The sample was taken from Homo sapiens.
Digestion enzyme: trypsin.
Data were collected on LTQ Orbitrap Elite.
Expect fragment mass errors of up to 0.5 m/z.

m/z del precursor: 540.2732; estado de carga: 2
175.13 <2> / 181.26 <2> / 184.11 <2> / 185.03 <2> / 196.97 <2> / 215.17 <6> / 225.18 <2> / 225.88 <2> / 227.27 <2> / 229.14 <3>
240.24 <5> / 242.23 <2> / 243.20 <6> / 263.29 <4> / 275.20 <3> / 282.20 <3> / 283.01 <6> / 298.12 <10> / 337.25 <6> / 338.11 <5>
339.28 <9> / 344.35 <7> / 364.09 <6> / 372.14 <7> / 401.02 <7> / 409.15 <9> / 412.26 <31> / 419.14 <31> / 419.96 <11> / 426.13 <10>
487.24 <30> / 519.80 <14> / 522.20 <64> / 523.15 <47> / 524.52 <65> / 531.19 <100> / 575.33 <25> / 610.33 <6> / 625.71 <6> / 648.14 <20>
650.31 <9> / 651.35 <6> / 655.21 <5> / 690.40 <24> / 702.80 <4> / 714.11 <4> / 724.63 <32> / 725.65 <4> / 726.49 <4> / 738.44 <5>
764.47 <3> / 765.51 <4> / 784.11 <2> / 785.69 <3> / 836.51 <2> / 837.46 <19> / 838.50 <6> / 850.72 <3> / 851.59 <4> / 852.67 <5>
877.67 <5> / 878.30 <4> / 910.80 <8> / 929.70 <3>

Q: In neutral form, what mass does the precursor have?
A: 1078.532 Da, calculated as (m/z − 1.00728) × 2.

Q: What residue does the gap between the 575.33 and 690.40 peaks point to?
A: The gap is 115.07, which matches aspartate (D), residue mass 115.03.

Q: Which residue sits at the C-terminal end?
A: It is arginine (R).

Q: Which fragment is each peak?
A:
* 185.03 = y1
* 298.12 = y2
* 412.26 = y3
* 575.33 = y4
* 690.40 = y5
* 837.46 = y6
* 419.14 = y6²⁺
* 243.20 = b2
* 225.18 = b2-H2O
* 372.14 = b3-H2O
* 487.24 = b4-H2O
* 650.31 = b5-H2O
* 215.17 = a2
* 531.19 = precursor-H2O²⁺
* 838.50 = y6 isotope

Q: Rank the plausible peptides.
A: ELFDYNLR[Label:13C(6)15N(4)]
Match probability: 0.99

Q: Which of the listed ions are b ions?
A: b2.